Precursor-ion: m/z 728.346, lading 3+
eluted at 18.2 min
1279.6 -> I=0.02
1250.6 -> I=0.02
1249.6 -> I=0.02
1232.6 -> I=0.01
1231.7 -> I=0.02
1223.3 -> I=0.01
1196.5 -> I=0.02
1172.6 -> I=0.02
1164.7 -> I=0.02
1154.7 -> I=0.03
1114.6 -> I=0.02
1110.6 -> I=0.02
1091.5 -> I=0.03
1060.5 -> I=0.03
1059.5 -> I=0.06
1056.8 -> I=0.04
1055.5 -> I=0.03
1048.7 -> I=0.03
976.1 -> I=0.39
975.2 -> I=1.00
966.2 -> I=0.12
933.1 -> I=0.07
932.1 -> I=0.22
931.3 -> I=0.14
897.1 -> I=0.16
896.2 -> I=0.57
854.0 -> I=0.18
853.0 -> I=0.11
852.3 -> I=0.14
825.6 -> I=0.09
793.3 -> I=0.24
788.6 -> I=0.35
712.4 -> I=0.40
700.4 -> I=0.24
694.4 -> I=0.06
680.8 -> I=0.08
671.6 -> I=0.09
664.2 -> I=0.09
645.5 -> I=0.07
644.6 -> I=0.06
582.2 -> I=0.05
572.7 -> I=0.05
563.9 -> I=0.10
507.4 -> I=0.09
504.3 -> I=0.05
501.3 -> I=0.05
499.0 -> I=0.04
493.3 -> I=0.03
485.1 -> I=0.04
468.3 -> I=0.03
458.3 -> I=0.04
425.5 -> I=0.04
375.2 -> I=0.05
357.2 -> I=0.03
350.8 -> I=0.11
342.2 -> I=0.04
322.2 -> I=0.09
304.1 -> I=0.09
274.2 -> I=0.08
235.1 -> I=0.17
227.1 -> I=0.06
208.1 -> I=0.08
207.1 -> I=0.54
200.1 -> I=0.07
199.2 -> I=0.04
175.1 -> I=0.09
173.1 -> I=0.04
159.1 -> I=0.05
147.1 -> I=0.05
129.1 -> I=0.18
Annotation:
y1+ 175.1
y2+ 274.2
y4+ 504.3
y6+ 700.4
y6++ 350.8
y12++ 694.4
y14++ 788.6
y15++ 852.3
y16++ 896.2
y17++ 931.3
y18++ 975.2
y19++ 1048.7
b2+ 235.1
b3+ 322.2
b11+ 1196.5
y18-H2O++ 966.2
b3-H2O+ 304.1
b4-H2O+ 375.2
a2+ 207.1
Best match: SFSASQSTDREEASPVTEVR (99%)
Chemical formula: C89H143N27O37 | Calculated mass: 2182.0138 Da | Protein match: Zinc finger and BTB domain containing 21 (Zbtb21, E9Q444) | Neutral mass: 2182.016 Da

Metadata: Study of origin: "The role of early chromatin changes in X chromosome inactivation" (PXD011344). organism=Mus musculus. Experimental condition: strain: TX1072 female embryonic stem cell line or derived clone; material: embryonic stem cell nuclear extract; extract: anti-FLAG immunoprecipitation, on-bead digest. Proteins were digested with trypsin. Recorded with HCD fragmentation (instrument: Orbitrap Fusion). Expect fragment mass errors of up to 0.5 m/z.